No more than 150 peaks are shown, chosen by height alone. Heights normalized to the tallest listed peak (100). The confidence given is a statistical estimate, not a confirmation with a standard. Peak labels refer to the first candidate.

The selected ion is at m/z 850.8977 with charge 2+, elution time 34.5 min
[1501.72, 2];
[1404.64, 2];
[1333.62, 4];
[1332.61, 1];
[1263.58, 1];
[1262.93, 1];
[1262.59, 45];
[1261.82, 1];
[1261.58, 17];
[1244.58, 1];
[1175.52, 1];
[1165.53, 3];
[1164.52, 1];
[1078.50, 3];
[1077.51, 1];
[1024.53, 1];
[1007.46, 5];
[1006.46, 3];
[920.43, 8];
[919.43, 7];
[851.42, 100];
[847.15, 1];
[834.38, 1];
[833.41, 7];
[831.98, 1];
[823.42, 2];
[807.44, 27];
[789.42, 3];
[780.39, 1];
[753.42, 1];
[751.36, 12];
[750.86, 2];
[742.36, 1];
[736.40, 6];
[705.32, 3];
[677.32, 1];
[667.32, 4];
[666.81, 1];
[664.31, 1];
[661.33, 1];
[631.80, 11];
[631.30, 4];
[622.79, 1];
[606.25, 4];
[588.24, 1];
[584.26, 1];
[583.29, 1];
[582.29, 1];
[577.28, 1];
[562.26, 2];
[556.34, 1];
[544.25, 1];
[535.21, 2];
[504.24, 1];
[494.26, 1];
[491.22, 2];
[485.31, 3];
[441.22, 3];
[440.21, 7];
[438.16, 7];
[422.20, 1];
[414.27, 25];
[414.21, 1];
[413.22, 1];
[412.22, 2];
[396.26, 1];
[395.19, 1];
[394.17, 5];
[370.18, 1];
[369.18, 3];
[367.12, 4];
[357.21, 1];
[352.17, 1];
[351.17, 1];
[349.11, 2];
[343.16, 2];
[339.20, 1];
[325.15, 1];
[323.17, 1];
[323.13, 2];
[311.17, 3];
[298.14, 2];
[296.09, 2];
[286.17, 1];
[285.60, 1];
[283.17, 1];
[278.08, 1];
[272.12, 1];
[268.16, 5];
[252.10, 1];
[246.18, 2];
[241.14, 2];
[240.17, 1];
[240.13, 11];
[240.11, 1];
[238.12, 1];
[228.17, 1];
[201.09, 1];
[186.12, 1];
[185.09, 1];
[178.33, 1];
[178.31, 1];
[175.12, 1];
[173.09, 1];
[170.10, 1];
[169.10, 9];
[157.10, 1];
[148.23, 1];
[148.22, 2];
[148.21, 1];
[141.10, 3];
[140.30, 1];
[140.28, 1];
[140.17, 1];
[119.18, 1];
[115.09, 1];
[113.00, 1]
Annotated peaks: 173.09 -> a2, 175.12 -> y1, 201.09 -> b2, 298.14 -> b3, 351.17 -> b4-H2O, 369.18 -> b4, 370.18 -> b4 isotope, 412.22 -> a5, 413.22 -> a5 isotope, 422.20 -> b5-H2O, 440.21 -> b5, 441.22 -> b5 isotope, 577.28 -> y5, 622.79 -> y13-NH3 2+, 631.30 -> y13 2+, 664.31 -> y6, 666.81 -> y14 2+, 677.32 -> b8-H2O, 742.36 -> y16-NH3 2+, 750.86 -> y16 2+, 919.43 -> y9, 920.43 -> y9 isotope, 1006.46 -> y10, 1077.51 -> y11, 1164.52 -> y12, 1244.58 -> y13-NH3, 1261.58 -> y13, 1332.61 -> y14
Proposed sequence: AEPAAPSASPSASAEMAR
Reliability: near certain, 99%
Modified residues: none | Formula: C69H113N21O27S | Calculated monoisotopic mass: 1699.7835 Da | Mass error: -1.6 ppm | Matched intensity: 16% | Bonds covered: 11 of 17 | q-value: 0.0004 | Neutral mass: 1699.781 Da | Order not shown by the fragments: A1-E2, P10-A12, A14-A17

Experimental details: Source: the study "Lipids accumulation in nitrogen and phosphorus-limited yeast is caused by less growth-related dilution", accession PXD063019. The study's record names Yarrowia lipolytica and Rhodotorula toruloides. The sample: strain: IFO0880; material: cells; method: label-free data-dependent acquisition, Orbitrap Fusion Lumos. Protease: trypsin. Precursors were fragmented using HCD.